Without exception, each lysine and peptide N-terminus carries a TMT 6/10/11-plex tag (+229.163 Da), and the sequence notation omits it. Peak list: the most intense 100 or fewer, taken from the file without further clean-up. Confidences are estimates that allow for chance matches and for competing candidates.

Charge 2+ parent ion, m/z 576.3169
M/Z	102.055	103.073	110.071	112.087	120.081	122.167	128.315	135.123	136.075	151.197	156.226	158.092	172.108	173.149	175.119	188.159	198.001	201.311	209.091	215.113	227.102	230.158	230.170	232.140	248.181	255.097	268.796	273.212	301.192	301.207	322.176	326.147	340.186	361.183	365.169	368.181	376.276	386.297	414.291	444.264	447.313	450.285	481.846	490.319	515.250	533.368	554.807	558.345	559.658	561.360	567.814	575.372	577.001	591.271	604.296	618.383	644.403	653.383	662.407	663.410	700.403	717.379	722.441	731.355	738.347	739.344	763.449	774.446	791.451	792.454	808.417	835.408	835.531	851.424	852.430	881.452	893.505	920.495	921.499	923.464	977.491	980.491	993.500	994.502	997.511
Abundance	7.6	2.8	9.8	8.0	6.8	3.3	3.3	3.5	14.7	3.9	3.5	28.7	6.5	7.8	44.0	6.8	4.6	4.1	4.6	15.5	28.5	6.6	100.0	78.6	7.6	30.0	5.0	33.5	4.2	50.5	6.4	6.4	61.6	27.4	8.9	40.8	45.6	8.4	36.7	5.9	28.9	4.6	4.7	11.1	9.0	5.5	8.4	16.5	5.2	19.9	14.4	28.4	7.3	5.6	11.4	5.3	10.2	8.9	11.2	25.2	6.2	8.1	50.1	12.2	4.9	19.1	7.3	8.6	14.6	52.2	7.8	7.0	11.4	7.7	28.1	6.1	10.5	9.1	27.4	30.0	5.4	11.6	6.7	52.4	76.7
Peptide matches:
* IATFEEGR, 40%
* AITFEEGR, 40%
* IAFTEEGR, 10%
The peaks leave doubt about the order of one residue pair.
Matched peaks for the first candidate: 102.055 imm E, 112.087 imm R-NH3, 120.081 imm F, 158.092 y1-NH3, 175.119 y1, 215.113 y2-NH3, 230.170 tag ion, 232.140 y2, 361.183 y3, 386.297 a2, 414.291 b2, 644.403 b4-H2O, 662.407 b4, 738.347 y6, 791.451 b5, 920.495 b6

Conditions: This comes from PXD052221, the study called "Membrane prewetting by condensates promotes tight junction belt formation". This sample is of Canis lupus familiaris origin. Conditions of this sample: strain: MDCK-II. Protein cleavage by trypsin. The data come from Orbitrap Fusion Lumos.